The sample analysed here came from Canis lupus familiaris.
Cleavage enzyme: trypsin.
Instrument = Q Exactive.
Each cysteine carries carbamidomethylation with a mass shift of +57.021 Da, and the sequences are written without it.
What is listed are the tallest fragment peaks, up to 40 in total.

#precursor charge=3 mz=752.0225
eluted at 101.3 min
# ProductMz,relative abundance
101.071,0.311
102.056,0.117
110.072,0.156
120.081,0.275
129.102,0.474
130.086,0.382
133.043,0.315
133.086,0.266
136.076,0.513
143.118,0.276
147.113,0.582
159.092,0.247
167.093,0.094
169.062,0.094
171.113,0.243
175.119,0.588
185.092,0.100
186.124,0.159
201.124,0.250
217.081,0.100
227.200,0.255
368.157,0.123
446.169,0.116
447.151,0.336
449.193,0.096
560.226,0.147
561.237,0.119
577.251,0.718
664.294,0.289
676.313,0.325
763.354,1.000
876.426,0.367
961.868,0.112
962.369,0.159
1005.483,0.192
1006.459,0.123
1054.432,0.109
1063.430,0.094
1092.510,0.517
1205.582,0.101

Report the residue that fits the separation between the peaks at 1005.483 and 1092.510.
The two peaks differ by 87.027; this matches serine (S), residue mass 87.032.

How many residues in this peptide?
20 residues long.

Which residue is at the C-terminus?
Arginine, R.

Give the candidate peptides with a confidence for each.
QGYDLSPSNSLSELSVQCNR (confidence 99%)

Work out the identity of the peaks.
175.119 (y1 +R), 449.193 (y3 +CN), 676.313 (y5 +VQ), 763.354 (y6 +S), 876.426 (y7 +L), 1005.483 (y8 +E), 1092.510 (y9 +S), 1205.582 (y10 +L), 577.251 (b5), 664.294 (b6 +S), 169.062 (b2-NH3), 446.169 (b4-H2O), 447.151 (b4-NH3), 560.226 (b5-NH3), 101.071 (a1), 185.092 (int. SP), 201.124 (int. LS), 217.081 (int. SE), 102.056 (Imm-E), 133.043 (Imm-C(cam)), 136.076 (Imm-Y)

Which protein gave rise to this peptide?
Coagulation factor XIII B chain (F13B, A0A8C0P1H6), residues 439 to 458; the same sequence is also encoded elsewhere (other genes: 1).

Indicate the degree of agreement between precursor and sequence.
We calculate m/z 752.0183, so the error is +5.5 ppm.